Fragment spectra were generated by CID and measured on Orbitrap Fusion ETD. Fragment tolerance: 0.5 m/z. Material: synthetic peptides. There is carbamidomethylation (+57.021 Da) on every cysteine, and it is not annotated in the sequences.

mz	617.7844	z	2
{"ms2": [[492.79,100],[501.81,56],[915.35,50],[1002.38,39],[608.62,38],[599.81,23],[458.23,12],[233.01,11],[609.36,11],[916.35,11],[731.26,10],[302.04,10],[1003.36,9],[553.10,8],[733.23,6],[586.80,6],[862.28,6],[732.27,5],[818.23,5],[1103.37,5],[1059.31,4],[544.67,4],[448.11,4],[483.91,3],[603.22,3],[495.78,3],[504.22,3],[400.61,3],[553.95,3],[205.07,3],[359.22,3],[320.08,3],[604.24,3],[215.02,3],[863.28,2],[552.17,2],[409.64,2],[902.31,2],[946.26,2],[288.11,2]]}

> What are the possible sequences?
MTSPSPSVDADK (99%)

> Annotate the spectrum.
205.07 is a2, 215.02 is b2-H2O, 233.01 is b2, 302.04 is b3-H2O, 320.08 is b3, 400.61 is y8-H2O²⁺, 409.64 is y8²⁺, 448.11 is y4, 458.23 is y9²⁺, 492.79 is y10-H2O²⁺, 501.81 is y10²⁺, 504.22 is b5, 552.17 is y11²⁺, 608.62 is precursor-H2O²⁺, 731.26 is y7, 732.27 is y7 isotope, 818.23 is y8, 902.31 is b9, 915.35 is y9, 916.35 is y9 isotope, 1002.38 is y10, 1003.36 is y10 isotope, 1103.37 is y11

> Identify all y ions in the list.
y4, y7, y8, y9, y10 and y11.

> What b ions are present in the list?
b2, b3, b5 and b9.